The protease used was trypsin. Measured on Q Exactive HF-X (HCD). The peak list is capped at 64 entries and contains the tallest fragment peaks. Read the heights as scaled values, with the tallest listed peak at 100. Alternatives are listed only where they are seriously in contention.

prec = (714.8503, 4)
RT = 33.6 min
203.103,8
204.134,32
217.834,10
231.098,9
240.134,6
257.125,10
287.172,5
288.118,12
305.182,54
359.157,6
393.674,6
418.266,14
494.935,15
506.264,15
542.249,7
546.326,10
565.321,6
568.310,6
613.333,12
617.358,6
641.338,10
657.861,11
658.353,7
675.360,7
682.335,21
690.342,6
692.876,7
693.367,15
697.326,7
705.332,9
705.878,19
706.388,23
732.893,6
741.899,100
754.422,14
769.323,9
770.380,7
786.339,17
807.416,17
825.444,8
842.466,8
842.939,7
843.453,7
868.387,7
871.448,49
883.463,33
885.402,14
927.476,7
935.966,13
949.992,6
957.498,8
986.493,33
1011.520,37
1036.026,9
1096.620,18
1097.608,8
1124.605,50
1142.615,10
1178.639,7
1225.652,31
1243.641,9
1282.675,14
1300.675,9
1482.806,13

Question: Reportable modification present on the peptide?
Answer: None.

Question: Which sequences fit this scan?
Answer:
#1 NAASQQDAVTEGAMPAATGKDQPPSTGKK 99%

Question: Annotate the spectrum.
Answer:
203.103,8 internal TE-28
204.134,32 ?
217.834,10 ?
231.098,9 internal TE
240.134,6 internal PAA
257.125,10 b3
287.172,5 internal TGK
288.118,12 internal TEG
305.182,54 ?
359.157,6 internal TEGA
393.674,6 ?
418.266,14 ?
494.935,15 y15^3+
506.264,15 ?
542.249,7 ?
546.326,10 ?
565.321,6 ?
568.310,6 internal PPSTGK
613.333,12 y12-18^2+
617.358,6 y6
641.338,10 ?
657.861,11 y13^2+
658.353,7 ?
675.360,7 ?
682.335,21 ?
690.342,6 ?
692.876,7 ?
693.367,15 y14^2+
697.326,7 ?
705.332,9 ?
705.878,19 ?
706.388,23 ?
732.893,6 y15-18^2+
741.899,100 y15^2+
754.422,14 ?
769.323,9 b8-17
770.380,7 ?
786.339,17 b8
807.416,17 y16^2+
825.444,8 y8-17
842.466,8 y8
842.939,7 y17^2+
843.453,7 ?
868.387,7 b9-17
871.448,49 y18^2+
883.463,33 ?
885.402,14 b9
927.476,7 ?
935.966,13 y19^2+
949.992,6 ?
957.498,8 y9
986.493,33 y20^2+
1011.520,37 ?
1036.026,9 y21^2+
1096.620,18 ?
1097.608,8 ?
1124.605,50 y11-18
1142.615,10 y11
1178.639,7 ?
1225.652,31 y12-18
1243.641,9 y12
1282.675,14 ?
1300.675,9 ?
1482.806,13 y15

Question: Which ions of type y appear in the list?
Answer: y6, y8, y9, y11, y12, y13, y14, y15, y16, y17, y18, y19, y20 and y21.

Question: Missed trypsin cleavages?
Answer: n = 2; after K20 and K28.